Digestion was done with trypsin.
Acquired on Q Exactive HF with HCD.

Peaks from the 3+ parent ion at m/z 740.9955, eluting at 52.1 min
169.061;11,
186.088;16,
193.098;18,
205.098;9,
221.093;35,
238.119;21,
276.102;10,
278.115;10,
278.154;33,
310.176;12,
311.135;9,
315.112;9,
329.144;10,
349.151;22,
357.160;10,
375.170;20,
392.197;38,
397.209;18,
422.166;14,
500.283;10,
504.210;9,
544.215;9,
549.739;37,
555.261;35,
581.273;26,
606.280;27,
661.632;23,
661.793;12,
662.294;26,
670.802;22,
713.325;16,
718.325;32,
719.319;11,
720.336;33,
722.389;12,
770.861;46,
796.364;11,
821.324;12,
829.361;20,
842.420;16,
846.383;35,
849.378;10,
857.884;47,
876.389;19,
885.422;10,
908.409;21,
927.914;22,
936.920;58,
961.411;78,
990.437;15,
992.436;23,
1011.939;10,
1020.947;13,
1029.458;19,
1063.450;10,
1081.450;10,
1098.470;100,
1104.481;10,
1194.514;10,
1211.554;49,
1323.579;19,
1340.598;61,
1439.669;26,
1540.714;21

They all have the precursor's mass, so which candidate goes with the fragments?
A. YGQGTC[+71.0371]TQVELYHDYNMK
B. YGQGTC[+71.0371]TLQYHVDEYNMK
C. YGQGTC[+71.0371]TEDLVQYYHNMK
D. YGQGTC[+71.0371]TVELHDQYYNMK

The answer is D. b and y ions matched: 13 for A, 15 for B, 12 for C and 22 for D.

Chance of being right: 0.90
What each peak is: 1098.470 -> y8 | 961.411 -> y7 | 1340.598 -> y10 | 936.920 -> y15++ | 1211.554 -> y9 | 857.884 -> y13++ | 770.861 -> y12++ | 392.197 -> y3 | 549.739 -> y8++ | 846.383 -> y6 | 555.261 -> y4 | 221.093 -> b2 | 720.336 -> y11++ | 278.154 -> y2 | 718.325 -> y5 | 606.280 -> y9++ | 662.294 -> y10-NH3++ | 1439.669 -> y11 | 992.436 -> y16-NH3++ | 927.914 -> y15-H2O++ | 349.151 -> b3 | 670.802 -> y10++ | 1540.714 -> y12 | 908.409 -> y14++ | 829.361 -> y6-NH3 | 375.170 -> y3-NH3 | 1029.458 -> y17++ | 1323.579 -> y10-NH3 | 193.098 -> a2 | 186.088 -> int GQ | 1020.947 -> y17-NH3++ | 661.793 -> y10-H2O++ | 849.378 -> y13-NH3++ | 276.102 -> int TC[+71.0371] | 1081.450 -> y8-NH3 | 278.115 -> int YN | 504.210 -> int C[+71.0371]TVE | 544.215 -> int HDQY